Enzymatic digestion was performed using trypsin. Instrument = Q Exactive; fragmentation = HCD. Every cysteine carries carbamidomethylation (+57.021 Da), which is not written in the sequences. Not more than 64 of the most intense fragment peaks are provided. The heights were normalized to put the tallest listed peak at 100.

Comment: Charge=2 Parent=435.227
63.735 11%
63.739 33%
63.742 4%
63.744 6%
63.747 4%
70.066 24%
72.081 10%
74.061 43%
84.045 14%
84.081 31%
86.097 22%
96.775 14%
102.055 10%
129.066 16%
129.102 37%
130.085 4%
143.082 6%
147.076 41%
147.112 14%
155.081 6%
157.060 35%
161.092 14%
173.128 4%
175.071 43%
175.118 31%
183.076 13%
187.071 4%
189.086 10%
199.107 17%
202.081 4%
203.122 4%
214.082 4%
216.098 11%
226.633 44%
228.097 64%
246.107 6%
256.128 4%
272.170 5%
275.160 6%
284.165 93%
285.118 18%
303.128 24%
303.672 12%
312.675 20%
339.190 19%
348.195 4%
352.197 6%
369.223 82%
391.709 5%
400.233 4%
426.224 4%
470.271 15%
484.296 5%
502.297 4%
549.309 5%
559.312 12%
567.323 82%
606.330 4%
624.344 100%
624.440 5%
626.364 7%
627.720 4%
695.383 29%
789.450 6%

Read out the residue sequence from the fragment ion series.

Precursor m/z 435.227 at 2+ works out to 868.439 Da neutral mass.

y series from the C-terminal end, starting value H2O + H+ (19.018):
y1 175.118: +156.100 = R
y2 272.170: +97.052 = P
y3 369.223: +97.053 = P
y4 470.271: +101.048 = T
y5 567.323: +97.052 = P
y6 624.344: +57.021 = G
y7 695.383: +71.039 = A
From the last y ion up to MH+: 174.06 = a gap consistent with S + S

b fragments, read from the N-terminus, starting with one proton (1.007):
b2 175.071: +174.064 = a gap consistent with S + S
b3 246.107: +71.036 = A
b4 303.128: +57.021 = G

So far the sequence reads [174.064 Da]AGPTPPR, with masses in place of the unread parts.

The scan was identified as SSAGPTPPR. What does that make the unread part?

SS accounts for the 174.064 gap (calc. 174.064).
The peptide's calculated mass is 868.440 Da.

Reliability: almost certain
Ions assigned: 70.066 [immonium P], 74.061 [immonium T], 129.066 [int. AG], 147.076 [a2], 155.081 [int. GP], 157.060 [b2-H2O], 175.071 [b2], 175.118 [y1], 199.107 [int. PT], 216.098 [int. SAG], 226.633 [y4-H2O++], 228.097 [b3-H2O], 246.107 [b3], 256.128 [int. GPT], 272.170 [y2], 275.160 [y5-H2O++], 284.165 [y5++], 285.118 [b4-H2O], 303.128 [b4], 303.672 [y6-H2O++], 312.675 [y6++], 339.190 [y7-H2O++], 348.195 [y7++], 352.197 [y3-NH3], 369.223 [y3], 391.709 [y8++], 426.224 [prec-H2O++], 470.271 [y4], 549.309 [y5-H2O], 567.323 [y5], 606.330 [y6-H2O], 624.344 [y6], 695.383 [y7]